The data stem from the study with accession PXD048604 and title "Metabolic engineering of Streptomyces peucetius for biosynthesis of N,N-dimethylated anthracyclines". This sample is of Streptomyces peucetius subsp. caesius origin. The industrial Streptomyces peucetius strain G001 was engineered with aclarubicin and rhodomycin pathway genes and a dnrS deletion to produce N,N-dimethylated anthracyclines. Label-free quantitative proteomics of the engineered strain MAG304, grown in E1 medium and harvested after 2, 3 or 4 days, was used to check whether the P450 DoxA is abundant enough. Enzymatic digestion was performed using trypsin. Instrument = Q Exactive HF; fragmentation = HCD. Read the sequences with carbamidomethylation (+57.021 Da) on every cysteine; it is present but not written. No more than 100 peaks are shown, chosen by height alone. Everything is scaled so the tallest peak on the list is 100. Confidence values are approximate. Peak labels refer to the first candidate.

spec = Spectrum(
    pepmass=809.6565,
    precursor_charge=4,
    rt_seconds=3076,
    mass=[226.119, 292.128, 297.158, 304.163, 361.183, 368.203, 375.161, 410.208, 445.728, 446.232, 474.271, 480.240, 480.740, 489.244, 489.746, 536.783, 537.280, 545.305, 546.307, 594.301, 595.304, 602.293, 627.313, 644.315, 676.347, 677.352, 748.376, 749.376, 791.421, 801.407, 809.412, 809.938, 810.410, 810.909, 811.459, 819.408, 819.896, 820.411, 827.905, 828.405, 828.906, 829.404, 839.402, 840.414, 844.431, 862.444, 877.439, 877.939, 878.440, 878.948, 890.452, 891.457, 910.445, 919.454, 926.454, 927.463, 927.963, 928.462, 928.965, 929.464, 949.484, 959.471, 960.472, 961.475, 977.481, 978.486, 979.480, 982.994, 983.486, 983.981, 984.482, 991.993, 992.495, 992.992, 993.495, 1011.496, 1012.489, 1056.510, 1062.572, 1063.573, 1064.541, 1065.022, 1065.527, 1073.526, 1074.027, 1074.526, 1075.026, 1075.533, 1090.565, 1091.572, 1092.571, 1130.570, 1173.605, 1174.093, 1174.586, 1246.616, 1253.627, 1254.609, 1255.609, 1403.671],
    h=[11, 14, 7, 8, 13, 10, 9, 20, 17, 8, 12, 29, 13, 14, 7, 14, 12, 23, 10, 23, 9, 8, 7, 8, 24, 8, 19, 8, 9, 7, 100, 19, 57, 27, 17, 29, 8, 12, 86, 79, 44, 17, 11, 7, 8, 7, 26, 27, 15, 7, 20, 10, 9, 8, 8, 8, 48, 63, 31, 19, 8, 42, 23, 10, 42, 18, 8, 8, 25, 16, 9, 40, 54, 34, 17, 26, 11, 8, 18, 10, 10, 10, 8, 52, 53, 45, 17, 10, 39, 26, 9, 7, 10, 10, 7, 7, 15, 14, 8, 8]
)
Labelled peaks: 304.163 y2 +ER, 361.183 y3 +G, 474.271 y4 +I, 545.305 y5 +A, 676.347 y6 +M, 839.402 y7 +Y, 910.445 y8 +A, 1011.496 y9 +T, 827.905 y14²⁺, 877.439 y15²⁺ +V, 927.963 y16²⁺ +T, 991.993 y17²⁺ +Q, 1073.526 y18²⁺ +Y, 368.203 b3 +NPR, 594.301 b5 +PE, 748.376 b7 +PG, 819.408 b8 +A, 410.208 b8²⁺, 890.452 b9 +A, 445.728 b9²⁺, 977.481 b10 +S, 489.244 b10²⁺, 1090.565 b11 +L, 1253.627 b12 +Y, 627.313 b12²⁺, 919.454 y16-NH3²⁺, 983.486 y17-NH3²⁺, 1065.022 y18-NH3²⁺, 801.407 b8-H2O, 959.471 b10-H2O, 480.240 b10-H2O²⁺, 536.783 b11-H2O²⁺, 982.994 b18-NH3²⁺, 791.421 a8, 949.484 a10, 1062.572 a11, 226.119 internal PGA, 292.128 internal YQ, 297.158 internal PGAA, 644.315 internal PFRQD, 446.232 b9²⁺ iso1, 480.740 b10-H2O²⁺ iso1, 489.746 b10²⁺ iso1, 537.280 b11-H2O²⁺ iso1, 546.307 y5 iso1, 595.304 b5 iso1, 677.352 y6 iso1, 749.376 b7 iso1, 820.411 b8 iso1, 828.405 y14²⁺ iso1, 828.906 y14²⁺ iso2, 829.404 y14²⁺ iso3, 877.939 y15²⁺ iso1, 878.440 y15²⁺ iso2, 878.948 y15²⁺ iso3, 891.457 b9 iso1, 928.462 y16²⁺ iso1, 928.965 y16²⁺ iso2, 929.464 y16²⁺ iso3, 960.472 b10-H2O iso1, 961.475 b10-H2O iso2, 978.486 b10 iso1, 983.981 y17-NH3²⁺ iso1, 984.482 y17-NH3²⁺ iso2, 992.495 y17²⁺ iso1, 992.992 y17²⁺ iso2, 993.495 y17²⁺ iso3, 1063.573 a11 iso1, 1065.527 y18-NH3²⁺ iso1, 1074.027 y18²⁺ iso1, 1074.526 y18²⁺ iso2, 1075.026 y18²⁺ iso3, 1091.572 b11 iso1, 1092.571 b11 iso2
Matches: {"NPRPEPGAASLYQTVPFRQDTAYMAIGER": 0.99}
PTMs: none; Calculated monoisotopic mass: 3234.5880 Da; Explained intensity: 80%; Cleavages seen: 19 of 28; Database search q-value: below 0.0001; Measured neutral mass: 3234.597 Da; Order not fixed by the main ion series: N1-R3, P4-E5, P6-G7, P16-D20, E28-R29